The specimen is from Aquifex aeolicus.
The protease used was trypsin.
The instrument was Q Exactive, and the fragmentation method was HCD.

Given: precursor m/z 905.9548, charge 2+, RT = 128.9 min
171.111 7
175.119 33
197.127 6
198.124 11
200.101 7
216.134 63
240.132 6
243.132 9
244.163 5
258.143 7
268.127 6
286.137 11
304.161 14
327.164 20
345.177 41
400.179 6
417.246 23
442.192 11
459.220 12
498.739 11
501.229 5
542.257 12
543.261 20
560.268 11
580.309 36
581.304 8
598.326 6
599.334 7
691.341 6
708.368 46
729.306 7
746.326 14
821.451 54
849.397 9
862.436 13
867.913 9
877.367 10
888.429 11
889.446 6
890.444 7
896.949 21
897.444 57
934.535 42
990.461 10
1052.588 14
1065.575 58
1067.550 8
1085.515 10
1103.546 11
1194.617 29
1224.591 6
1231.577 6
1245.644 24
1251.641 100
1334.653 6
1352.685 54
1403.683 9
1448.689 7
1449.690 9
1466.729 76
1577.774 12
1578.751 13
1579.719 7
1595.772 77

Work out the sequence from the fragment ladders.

The 2+ precursor at m/z 905.9548 corresponds to a neutral mass of 1809.895 Da.

Reading from the C-terminal end, the y series starts at water plus a proton (19.018):
y1 175.119: +156.101 = R
y2 304.161: +129.042 = E
y3 417.246: +113.085 = L/I
y4 580.309: +163.063 = Y
y5 708.368: +128.059 = Q
y6 821.451: +113.083 = L/I
y7 934.535: +113.084 = L/I
y8 1065.575: +131.040 = M
y9 1194.617: +129.042 = E
y10 1251.641: +57.024 = G
y11 1352.685: +101.044 = T
y12 1466.729: +114.044 = N
y13 1595.772: +129.043 = E
Gap from the last y ion to MH+: 215.13 = a gap, perhaps K + S

b-ion ladder, read starting at the N-terminus, from a single proton (1.007):
b2 216.134: +215.127 = a gap, perhaps K + S
b3 345.177: +129.043 = E
b4 459.220: +114.043 = N
b5 560.268: +101.048 = T
b7 746.326: +186.058 = a gap, perhaps A + D, or E + G
b8 877.367: +131.041 = M
b9 990.461: +113.094 = L/I
b10 1103.546: +113.085 = L/I

Combined: {215.127}ENTGEMLLQYLER. These steps give only the mass of each gap. Leu and Ile weigh the same, so both are written L.

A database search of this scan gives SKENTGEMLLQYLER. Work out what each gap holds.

215.127 Da is SK, whose residues add up to 215.127.
Peptide mass: 1809.893 Da (calculated).

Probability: 0.99
What each peak is: {"175.12": "y1", "198.12": "b2-H2O", "216.13": "b2", "240.13": "int(KE-H2O)", "243.13": "int(LE)", "258.14": "int(KE)", "304.16": "y2", "327.16": "b3-H2O", "345.18": "b3", "417.25": "y3", "442.19": "b4-NH3", "459.22": "b4", "542.26": "b5-H2O", "560.27": "b5", "580.31": "y4", "691.34": "y5-NH3", "708.37": "y5", "729.31": "b7-NH3", "746.33": "b7", "821.45": "y6", "862.44": "y14^2", "877.37": "b8", "896.95": "parent-H2O^2", "897.44": "parent-NH3^2", "934.54": "y7", "990.46": "b9", "1065.58": "y8", "1103.55": "b10", "1194.62": "y9", "1251.64": "y10", "1352.69": "y11", "1449.69": "y12-NH3", "1466.73": "y12", "1577.77": "y13-H2O", "1578.75": "y13-NH3", "1595.77": "y13"}